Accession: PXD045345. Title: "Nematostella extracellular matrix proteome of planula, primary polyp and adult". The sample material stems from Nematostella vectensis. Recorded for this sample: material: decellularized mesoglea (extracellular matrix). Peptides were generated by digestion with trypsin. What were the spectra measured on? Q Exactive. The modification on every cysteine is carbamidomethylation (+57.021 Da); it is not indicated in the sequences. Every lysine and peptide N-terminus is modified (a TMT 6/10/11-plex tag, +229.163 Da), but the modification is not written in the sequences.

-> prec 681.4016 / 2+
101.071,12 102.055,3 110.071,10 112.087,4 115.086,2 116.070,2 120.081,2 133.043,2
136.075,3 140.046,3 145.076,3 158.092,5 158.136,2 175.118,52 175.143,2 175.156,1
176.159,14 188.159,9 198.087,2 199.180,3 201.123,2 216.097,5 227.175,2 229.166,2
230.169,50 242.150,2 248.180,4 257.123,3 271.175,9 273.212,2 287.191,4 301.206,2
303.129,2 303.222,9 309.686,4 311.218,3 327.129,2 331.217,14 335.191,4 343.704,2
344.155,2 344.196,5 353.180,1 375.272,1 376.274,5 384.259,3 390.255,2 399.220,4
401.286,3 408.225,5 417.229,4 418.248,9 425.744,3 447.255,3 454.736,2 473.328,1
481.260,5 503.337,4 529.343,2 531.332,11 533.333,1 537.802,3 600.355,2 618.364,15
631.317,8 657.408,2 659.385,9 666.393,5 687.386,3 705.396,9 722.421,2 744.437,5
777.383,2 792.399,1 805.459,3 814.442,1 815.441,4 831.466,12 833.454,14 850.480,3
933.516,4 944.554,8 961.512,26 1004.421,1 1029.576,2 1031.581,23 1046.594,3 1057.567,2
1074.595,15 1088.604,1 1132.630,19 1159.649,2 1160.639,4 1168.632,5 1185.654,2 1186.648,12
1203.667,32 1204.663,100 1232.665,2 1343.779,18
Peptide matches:
1) TSLSSQQLIR [0.99]
Modifications: only the fixed ones
Molecular formula: C55[13C]4H105N16[15N]O19
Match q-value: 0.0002
Measured neutral mass: 1360.789 Da
Residues the ladder does not order: none
Annotated peaks: y1 = 175.118; y3 = 401.286; y4 = 529.343; y5 = 657.408; y6 = 744.437; y7 = 831.466; y8 = 944.554; y9 = 1031.581; b1 = 331.217; b2 = 418.248; b3 = 531.332; b4 = 618.364; b5 = 705.396; b6 = 833.454; b7 = 961.512; b8 = 1074.595; y1-NH3 = 158.092; y2-NH3 = 271.175; y3-NH3 = 384.259; y7-NH3 = 814.442; b4-H2O = 600.355; b5-H2O = 687.386; b6-H2O = 815.441; b8-NH3 = 1057.567; a1 = 303.222; a2 = 390.255; a3 = 503.337; a6 = 805.459; a7 = 933.516; int SSQ = 303.129; int SQQ = 344.155; imm(Q) = 101.071; imm(R-NH3) = 112.087; intact tag = 230.169